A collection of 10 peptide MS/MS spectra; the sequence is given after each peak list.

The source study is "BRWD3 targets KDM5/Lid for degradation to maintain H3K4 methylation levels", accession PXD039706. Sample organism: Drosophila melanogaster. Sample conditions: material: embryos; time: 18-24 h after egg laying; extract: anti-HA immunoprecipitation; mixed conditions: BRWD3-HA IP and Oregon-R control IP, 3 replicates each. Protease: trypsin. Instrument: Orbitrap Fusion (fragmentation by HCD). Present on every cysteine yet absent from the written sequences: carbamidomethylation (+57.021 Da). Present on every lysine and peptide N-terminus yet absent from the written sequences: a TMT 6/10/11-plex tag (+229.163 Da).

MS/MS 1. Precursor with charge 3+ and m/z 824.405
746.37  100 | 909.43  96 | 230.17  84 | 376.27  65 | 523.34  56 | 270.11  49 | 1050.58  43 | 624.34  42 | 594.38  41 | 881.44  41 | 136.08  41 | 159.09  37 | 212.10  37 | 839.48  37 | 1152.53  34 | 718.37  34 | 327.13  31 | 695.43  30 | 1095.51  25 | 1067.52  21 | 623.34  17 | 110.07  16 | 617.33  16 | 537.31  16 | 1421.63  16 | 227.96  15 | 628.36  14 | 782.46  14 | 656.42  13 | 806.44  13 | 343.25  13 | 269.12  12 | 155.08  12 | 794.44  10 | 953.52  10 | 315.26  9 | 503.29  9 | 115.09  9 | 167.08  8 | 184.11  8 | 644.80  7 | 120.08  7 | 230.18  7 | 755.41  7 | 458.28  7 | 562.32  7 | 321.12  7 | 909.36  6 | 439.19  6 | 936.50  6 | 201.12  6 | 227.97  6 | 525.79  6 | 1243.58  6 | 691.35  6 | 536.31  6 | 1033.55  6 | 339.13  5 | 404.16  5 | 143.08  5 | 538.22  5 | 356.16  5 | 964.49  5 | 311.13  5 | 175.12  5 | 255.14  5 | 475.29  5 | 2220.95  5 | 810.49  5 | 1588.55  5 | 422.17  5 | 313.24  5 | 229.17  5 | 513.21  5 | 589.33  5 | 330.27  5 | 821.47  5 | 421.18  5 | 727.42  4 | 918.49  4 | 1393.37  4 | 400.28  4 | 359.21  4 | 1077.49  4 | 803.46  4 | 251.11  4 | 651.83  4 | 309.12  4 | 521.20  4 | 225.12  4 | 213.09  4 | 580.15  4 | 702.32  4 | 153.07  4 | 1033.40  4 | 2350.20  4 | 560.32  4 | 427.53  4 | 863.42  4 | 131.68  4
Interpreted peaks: [(376.27, "y1"), (523.34, "y2"), (594.38, "y3"), (695.43, "y4"), (782.46, "y5"), (839.48, "y6"), (953.52, "y7"), (1050.58, "y8"), (525.79, "y8++"), (863.42, "y14++"), (343.25, "b1"), (503.29, "b2"), (617.33, "b3"), (746.37, "b4"), (909.43, "b5"), (1095.51, "b6"), (1152.53, "b7"), (1421.63, "b10"), (821.47, "y6-H2O"), (936.50, "y7-NH3"), (1033.55, "y8-NH3"), (651.83, "y11-NH3++"), (315.26, "a1"), (475.29, "a2"), (589.33, "a3"), (718.37, "a4"), (881.44, "a5"), (1067.52, "a6"), (155.08, "int GP"), (184.11, "int PN-CO"), (212.10, "int PN"), (213.09, "int DP"), (269.12, "int PNG"), (270.11, "int PGD"), (327.13, "int DPN"), (356.16, "int PNGS"), (538.22, "int PGDPNG"), (120.08, "immonium F"), (136.08, "immonium Y"), (159.09, "immonium W"), (230.17, "whole tag")]
Shortlist:
1. LCNEYWGPGDPNGSTAFK (confidence 99%)

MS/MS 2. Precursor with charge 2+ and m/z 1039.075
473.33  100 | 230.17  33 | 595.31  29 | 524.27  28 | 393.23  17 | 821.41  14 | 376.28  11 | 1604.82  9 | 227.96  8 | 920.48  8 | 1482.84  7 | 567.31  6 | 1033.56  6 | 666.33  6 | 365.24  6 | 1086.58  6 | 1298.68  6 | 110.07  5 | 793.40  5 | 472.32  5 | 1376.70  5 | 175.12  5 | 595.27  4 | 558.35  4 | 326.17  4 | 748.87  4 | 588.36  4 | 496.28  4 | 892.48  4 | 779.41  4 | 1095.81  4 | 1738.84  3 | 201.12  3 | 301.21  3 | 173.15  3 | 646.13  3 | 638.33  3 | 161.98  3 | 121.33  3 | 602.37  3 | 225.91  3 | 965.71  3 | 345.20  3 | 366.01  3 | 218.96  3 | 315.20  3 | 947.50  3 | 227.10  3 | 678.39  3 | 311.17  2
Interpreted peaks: [(376.28, "y1"), (473.33, "y2"), (588.36, "y3"), (1482.84, "y11"), (393.23, "b1"), (524.27, "b2"), (595.31, "b3"), (821.41, "b5"), (920.48, "b6"), (1033.56, "b7"), (1376.70, "b10"), (1604.82, "b12"), (365.24, "a1"), (496.28, "a2"), (567.31, "a3"), (892.48, "a6"), (201.12, "int LS"), (227.10, "int PE"), (326.17, "int PEV"), (230.17, "whole tag")]
Shortlist:
1. YMAPEVLSQQLDPK (confidence 99%)

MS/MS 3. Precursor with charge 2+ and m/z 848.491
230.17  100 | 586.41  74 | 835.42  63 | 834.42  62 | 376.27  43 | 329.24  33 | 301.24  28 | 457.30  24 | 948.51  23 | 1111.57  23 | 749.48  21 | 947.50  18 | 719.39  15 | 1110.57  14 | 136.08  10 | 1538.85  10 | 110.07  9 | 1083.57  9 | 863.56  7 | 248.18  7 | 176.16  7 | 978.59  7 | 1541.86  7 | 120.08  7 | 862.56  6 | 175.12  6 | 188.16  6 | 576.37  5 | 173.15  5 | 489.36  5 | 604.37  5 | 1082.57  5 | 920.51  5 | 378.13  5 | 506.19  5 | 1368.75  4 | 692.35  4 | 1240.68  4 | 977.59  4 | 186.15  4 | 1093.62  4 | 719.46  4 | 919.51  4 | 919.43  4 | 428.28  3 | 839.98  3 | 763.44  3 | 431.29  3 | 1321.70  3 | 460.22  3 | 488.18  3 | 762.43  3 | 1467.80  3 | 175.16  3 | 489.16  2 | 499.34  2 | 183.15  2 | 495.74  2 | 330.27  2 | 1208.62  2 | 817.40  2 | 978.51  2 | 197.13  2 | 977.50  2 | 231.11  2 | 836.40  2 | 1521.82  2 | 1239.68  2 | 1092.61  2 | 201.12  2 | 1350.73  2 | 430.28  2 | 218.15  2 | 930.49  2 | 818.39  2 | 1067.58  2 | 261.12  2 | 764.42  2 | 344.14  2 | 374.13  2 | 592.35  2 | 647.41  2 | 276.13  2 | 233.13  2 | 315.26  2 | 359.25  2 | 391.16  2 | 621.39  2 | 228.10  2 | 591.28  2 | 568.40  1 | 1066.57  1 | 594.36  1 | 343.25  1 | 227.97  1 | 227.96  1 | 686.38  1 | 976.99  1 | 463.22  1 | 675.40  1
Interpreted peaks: [(376.27, "y1"), (489.36, "y2"), (586.41, "y3"), (749.48, "y4"), (862.56, "y5"), (977.59, "y6"), (1092.61, "y7"), (1239.68, "y8"), (329.24, "b1"), (457.30, "b2"), (604.37, "b3"), (719.39, "b4"), (834.42, "b5"), (947.50, "b6"), (1110.57, "b7"), (359.25, "y1-NH3"), (568.40, "y3-H2O"), (301.24, "a1"), (576.37, "a3"), (919.51, "a6"), (1082.57, "a7"), (839.98, "parent-NH3++"), (233.13, "int YP-CO"), (261.12, "int YP"), (276.13, "int QF"), (344.14, "int DDI"), (378.13, "int FDD"), (391.16, "int QFD"), (506.19, "int QFDD"), (120.08, "immonium F"), (136.08, "immonium Y"), (230.17, "whole tag"), (835.42, "b5 13C")]
Shortlist:
1. VQFDDIYPLK (confidence 99%)

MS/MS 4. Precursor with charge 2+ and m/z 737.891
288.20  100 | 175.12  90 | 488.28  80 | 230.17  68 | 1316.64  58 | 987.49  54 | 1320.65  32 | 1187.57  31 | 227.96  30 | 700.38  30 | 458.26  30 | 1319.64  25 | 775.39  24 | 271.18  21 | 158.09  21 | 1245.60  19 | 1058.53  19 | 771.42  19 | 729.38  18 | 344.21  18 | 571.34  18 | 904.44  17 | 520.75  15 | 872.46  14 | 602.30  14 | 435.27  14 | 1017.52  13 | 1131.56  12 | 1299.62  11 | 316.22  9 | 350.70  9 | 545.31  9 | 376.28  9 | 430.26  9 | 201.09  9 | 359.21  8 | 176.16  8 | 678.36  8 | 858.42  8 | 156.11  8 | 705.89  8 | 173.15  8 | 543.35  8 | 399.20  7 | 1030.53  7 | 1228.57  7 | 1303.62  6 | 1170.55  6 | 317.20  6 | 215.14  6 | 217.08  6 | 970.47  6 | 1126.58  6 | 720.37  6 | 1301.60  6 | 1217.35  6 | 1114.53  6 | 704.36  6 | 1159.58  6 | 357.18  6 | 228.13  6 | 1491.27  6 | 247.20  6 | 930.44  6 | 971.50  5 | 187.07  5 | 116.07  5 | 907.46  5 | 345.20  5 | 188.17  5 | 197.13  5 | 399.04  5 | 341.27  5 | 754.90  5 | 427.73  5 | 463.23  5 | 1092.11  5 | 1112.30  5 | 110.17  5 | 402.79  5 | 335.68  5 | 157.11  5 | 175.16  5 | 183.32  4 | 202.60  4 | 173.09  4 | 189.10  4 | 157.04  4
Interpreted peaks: [(175.12, "y1"), (288.20, "y2"), (488.28, "y4"), (704.36, "y6"), (775.39, "y7"), (904.44, "y8"), (1017.52, "y9"), (1131.56, "y10"), (344.21, "b1"), (458.26, "b2"), (571.34, "b3"), (700.38, "b4"), (771.42, "b5"), (872.46, "b6"), (987.49, "b7"), (1058.53, "b8"), (1187.57, "b9"), (157.11, "y1-H2O"), (158.09, "y1-NH3"), (271.18, "y2-NH3"), (1114.53, "y10-NH3"), (970.47, "b7-NH3"), (1170.55, "b9-NH3"), (316.22, "a1"), (430.26, "a2"), (543.35, "a3"), (1030.53, "a8"), (1159.58, "a9"), (729.38, "parent-NH3++"), (173.09, "int AT"), (187.07, "int DA"), (201.09, "int EA"), (217.08, "int TD"), (228.13, "int NL"), (357.18, "int NLE"), (230.17, "whole tag")]
Shortlist:
1. NNLEATDAEIR (confidence 99%)

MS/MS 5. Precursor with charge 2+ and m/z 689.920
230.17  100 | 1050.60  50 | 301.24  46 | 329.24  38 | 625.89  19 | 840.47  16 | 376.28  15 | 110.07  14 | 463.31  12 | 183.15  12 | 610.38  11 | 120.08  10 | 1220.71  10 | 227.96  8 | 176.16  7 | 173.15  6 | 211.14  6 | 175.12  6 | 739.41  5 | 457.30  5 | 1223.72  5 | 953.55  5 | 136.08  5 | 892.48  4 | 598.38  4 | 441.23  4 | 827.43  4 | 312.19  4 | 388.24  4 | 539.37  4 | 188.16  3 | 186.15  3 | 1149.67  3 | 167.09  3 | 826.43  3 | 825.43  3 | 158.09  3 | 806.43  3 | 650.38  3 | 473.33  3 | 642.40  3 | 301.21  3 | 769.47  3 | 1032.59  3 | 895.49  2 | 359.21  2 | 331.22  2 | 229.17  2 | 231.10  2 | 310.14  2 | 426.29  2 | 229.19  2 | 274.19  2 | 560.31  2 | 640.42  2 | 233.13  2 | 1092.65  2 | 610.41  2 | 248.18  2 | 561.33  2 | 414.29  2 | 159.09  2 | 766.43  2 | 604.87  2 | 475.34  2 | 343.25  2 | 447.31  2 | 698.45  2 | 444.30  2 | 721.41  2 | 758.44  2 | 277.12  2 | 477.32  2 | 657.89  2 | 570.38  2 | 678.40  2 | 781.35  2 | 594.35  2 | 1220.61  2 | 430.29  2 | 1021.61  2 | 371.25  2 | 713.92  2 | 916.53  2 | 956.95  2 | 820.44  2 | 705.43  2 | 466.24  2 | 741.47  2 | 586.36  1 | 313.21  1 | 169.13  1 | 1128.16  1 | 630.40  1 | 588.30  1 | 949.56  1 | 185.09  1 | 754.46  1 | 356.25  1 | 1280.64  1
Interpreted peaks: [(376.28, "y1"), (463.31, "y2"), (610.38, "y3"), (739.41, "y4"), (840.47, "y5"), (953.55, "y6"), (1050.60, "y7"), (329.24, "b1"), (426.29, "b2"), (539.37, "b3"), (640.42, "b4"), (769.47, "b5"), (916.53, "b6"), (721.41, "y4-H2O"), (1032.59, "y7-H2O"), (301.24, "a1"), (741.47, "a5"), (312.19, "int PLT"), (441.23, "int PLTE"), (588.30, "int PLTEF"), (120.08, "immonium F"), (230.17, "whole tag")]
Shortlist:
1. VPLTEFSK (confidence 99%)

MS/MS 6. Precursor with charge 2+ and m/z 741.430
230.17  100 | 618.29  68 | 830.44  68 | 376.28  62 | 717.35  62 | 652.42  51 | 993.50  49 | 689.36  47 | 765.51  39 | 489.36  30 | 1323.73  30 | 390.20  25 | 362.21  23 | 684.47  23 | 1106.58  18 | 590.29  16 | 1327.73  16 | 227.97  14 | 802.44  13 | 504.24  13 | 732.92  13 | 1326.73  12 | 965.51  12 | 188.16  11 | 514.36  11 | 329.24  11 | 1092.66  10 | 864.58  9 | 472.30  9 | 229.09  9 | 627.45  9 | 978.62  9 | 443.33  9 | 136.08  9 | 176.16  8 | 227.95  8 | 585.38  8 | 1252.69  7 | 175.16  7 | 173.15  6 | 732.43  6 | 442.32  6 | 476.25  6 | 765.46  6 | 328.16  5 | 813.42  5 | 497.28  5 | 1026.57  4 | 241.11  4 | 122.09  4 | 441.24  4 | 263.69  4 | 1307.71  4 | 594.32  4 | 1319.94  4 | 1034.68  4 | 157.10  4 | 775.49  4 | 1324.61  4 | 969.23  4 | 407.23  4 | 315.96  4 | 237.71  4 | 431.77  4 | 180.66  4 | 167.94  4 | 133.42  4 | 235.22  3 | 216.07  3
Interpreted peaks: [(376.28, "y1"), (489.36, "y2"), (652.42, "y3"), (765.51, "y4"), (864.58, "y5"), (978.62, "y6"), (1092.66, "y7"), (390.20, "b1"), (504.24, "b2"), (618.29, "b3"), (717.35, "b4"), (830.44, "b5"), (993.50, "b6"), (1106.58, "b7"), (813.42, "b5-NH3"), (362.21, "a1"), (476.25, "a2"), (590.29, "a3"), (689.36, "a4"), (802.44, "a5"), (965.51, "a6"), (732.43, "parent-H2O++"), (732.92, "parent-NH3++"), (229.09, "int NN"), (328.16, "int NNV"), (441.24, "int NNVL"), (136.08, "immonium Y"), (230.17, "whole tag")]
Shortlist:
1. CNNVLYIK (confidence 99%)

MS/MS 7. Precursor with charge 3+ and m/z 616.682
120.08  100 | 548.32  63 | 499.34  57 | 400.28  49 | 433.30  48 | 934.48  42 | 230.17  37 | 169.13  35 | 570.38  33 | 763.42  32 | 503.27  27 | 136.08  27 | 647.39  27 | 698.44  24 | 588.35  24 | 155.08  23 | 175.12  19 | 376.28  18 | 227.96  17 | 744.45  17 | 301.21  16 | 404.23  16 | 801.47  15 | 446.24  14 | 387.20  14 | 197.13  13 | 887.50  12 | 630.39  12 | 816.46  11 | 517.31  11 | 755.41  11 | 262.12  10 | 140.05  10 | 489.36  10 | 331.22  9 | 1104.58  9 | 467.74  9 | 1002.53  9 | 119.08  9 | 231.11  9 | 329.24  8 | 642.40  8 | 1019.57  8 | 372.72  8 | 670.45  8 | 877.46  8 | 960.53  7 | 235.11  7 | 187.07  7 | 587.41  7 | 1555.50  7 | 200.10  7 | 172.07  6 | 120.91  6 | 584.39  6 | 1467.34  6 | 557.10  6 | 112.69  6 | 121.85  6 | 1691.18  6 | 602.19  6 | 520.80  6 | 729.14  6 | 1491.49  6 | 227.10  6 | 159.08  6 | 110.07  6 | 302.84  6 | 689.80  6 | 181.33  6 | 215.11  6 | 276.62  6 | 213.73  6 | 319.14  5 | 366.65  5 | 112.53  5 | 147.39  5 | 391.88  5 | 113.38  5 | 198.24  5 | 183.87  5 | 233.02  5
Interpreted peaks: [(376.28, "y1"), (433.30, "y2"), (548.32, "y3"), (647.39, "y4"), (744.45, "y5"), (372.72, "y5++"), (801.47, "y6"), (331.22, "b1"), (446.24, "b2"), (503.27, "b3"), (763.42, "b5"), (877.46, "b6"), (934.48, "b7"), (1104.58, "b9"), (319.14, "int FNG"), (120.08, "immonium F"), (230.17, "whole tag")]
Shortlist:
1. TDGIFNGLGPVDGK (confidence 99%)

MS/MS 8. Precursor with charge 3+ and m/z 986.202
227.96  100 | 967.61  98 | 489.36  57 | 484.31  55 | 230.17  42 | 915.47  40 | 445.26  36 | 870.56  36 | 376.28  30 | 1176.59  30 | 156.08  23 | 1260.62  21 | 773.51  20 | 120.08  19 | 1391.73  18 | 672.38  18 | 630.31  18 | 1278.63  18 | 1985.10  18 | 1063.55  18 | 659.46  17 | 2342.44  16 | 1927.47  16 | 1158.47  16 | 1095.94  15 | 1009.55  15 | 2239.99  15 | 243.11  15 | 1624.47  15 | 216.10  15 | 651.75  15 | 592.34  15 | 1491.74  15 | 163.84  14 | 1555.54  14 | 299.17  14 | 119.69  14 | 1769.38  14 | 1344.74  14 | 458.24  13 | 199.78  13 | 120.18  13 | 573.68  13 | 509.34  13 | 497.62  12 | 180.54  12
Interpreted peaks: [(376.28, "y1"), (489.36, "y2"), (659.46, "y4"), (773.51, "y5"), (870.56, "y6"), (967.61, "y7"), (484.31, "y7++"), (445.26, "b2"), (672.38, "b4"), (915.47, "b6"), (1176.59, "b8"), (1491.74, "b11"), (1260.62, "b9-NH3"), (216.10, "int NT"), (243.11, "int QN"), (592.34, "int PPNGIL"), (120.08, "immonium F"), (230.17, "whole tag")]
Shortlist:
1. TNINNEFNTLTQNGAQPPNGILK (confidence 99%)

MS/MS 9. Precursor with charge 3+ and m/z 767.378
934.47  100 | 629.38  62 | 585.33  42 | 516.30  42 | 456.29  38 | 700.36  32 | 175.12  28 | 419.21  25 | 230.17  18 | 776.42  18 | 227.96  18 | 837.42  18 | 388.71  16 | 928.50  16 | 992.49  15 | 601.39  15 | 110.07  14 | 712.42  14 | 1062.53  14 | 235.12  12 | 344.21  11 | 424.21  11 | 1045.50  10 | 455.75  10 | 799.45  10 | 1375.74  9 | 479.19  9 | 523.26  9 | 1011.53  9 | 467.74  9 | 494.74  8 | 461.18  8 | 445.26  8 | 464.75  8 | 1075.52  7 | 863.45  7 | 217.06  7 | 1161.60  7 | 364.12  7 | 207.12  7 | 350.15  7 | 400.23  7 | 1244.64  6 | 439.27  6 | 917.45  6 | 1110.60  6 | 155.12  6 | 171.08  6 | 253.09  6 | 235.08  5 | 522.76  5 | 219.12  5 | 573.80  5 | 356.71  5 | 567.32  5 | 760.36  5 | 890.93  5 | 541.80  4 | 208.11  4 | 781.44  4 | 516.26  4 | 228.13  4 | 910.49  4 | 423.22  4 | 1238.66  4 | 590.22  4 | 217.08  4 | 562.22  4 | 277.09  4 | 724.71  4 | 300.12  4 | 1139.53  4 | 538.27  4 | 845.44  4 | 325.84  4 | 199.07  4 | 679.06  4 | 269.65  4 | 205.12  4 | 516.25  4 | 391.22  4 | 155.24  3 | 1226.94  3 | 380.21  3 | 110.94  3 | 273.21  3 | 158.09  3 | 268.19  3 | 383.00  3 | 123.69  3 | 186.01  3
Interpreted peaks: [(175.12, "y1"), (456.29, "y4"), (585.33, "y5"), (700.36, "y6"), (837.42, "y7"), (419.21, "y7++"), (934.47, "y8"), (467.74, "y8++"), (1062.53, "y9"), (1161.60, "y10"), (344.21, "b1"), (445.26, "b2"), (516.30, "b3"), (629.38, "b4"), (776.42, "b5"), (863.45, "b6"), (992.49, "b7"), (1139.53, "b8"), (158.09, "y1-NH3"), (439.27, "y4-NH3"), (567.32, "y5-H2O"), (917.45, "y8-NH3"), (1045.50, "y9-NH3"), (522.76, "y9-H2O++"), (523.26, "y9-NH3++"), (1244.64, "y11-CH4SO"), (712.42, "b5-CH4SO"), (799.45, "b6-CH4SO"), (845.44, "b6-H2O"), (928.50, "b7-CH4SO"), (1075.52, "b8-CH4SO"), (601.39, "a4"), (199.07, "int SE-H2O"), (207.12, "int PH-CO"), (217.06, "int M(ox)S-H2O"), (217.08, "int SE"), (228.13, "int VQ"), (235.08, "int M(ox)S"), (235.12, "int PH"), (253.09, "int HD"), (277.09, "int EM(ox)"), (350.15, "int PHD"), (364.12, "int M(ox)SE"), (479.19, "int PHDE"), (110.07, "immonium H"), (230.17, "whole tag")]
Shortlist:
1. NTAIM(ox)SEM(ox)VQPHDEPAIR (confidence 99%)

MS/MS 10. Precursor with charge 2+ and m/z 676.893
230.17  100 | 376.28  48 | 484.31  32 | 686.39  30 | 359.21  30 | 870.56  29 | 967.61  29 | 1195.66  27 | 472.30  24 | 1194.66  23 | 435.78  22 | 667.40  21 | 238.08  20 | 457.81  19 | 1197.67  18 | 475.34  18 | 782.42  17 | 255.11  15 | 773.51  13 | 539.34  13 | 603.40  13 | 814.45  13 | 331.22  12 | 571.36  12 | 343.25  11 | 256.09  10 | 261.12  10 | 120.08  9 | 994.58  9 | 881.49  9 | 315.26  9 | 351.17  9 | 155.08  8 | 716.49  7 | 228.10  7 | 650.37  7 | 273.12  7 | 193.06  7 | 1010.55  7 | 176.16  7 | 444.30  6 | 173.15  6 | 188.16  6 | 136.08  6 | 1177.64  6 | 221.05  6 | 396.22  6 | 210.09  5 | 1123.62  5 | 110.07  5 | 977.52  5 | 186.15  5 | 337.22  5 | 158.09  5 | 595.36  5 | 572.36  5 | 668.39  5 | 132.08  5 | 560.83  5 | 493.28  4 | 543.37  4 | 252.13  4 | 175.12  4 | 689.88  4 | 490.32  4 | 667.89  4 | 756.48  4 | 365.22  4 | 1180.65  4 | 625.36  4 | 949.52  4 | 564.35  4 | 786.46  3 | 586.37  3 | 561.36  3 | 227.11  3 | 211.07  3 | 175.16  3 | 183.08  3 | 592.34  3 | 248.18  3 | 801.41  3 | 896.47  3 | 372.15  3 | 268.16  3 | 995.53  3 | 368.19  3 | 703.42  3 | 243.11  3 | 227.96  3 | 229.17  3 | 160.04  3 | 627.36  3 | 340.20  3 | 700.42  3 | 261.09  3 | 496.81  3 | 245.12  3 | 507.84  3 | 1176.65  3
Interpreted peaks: [(376.28, "y1"), (539.34, "y2"), (667.40, "y3"), (782.42, "y4"), (881.49, "y5"), (994.58, "y6"), (359.21, "b1"), (472.30, "b2"), (571.36, "b3"), (686.39, "b4"), (814.45, "b5"), (977.52, "b6"), (650.37, "y3-NH3"), (331.22, "a1"), (444.30, "a2"), (543.37, "a3"), (786.46, "a5"), (949.52, "a6"), (667.89, "parent-H2O++"), (668.39, "parent-NH3++"), (136.08, "immonium Y"), (230.17, "whole tag")]
Shortlist:
1. ELVDQYK (confidence 99%)